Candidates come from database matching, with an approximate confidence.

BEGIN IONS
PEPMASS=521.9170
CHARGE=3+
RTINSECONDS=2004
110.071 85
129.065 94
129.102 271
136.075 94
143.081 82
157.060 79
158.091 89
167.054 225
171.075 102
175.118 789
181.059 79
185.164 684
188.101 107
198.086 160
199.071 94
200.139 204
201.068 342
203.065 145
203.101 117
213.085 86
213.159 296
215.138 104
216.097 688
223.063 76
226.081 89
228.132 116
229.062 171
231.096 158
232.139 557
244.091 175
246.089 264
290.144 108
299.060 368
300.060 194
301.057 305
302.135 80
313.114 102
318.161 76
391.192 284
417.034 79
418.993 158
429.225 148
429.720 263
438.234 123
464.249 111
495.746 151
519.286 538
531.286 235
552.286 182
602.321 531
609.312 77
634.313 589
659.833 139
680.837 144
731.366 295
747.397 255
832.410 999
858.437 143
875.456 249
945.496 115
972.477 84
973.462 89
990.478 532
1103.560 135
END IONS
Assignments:
y1+ +R	175.118
y2+ +D	290.144
y3+ +T	391.192
y4+ +K	519.286
y5+ +D	634.313
y6+ +I	747.397
y7+ +Q	875.456
y7++	438.234
y8+ +D	990.478
y8++	495.746
y9+ +I	1103.560
y9++	552.286
y10++ +N	609.312
y11++ +T	659.833
b2+ +MN	246.089
y1-NH3+	158.091
y7-NH3+	858.437
y7-H2O++	429.225
y7-NH3++	429.720
y8-H2O+	972.477
y8-NH3+	973.462
b2-NH3+	229.062
Putative peptide: MNTNIDQIDKTDR (99%)
Modified residues: none
Formula: C62H106N20O25S
Theoretical neutral mass: 1562.7359 Da
Mass error: -4.3 ppm
Bonds covered: 11 of 12
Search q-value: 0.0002
Measured neutral mass: 1562.729 Da

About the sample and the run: Taxon: Nitrospira moscoviensis. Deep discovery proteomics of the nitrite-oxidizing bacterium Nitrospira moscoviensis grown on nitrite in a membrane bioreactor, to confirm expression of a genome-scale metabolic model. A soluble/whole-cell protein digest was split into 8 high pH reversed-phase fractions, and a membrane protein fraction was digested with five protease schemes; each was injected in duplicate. Experimental condition: run type: fraction series; strain: M-1; genome: NZ_CP011801.1; material: cells; medium: NOB mineral salts medium with nitrite; setting: membrane bioreactor, steady state; extract: soluble protein fraction, high pH reversed-phase fractionated; fraction: high pH fraction 2. The digesting enzyme was trypsin. Recorded on Q Exactive.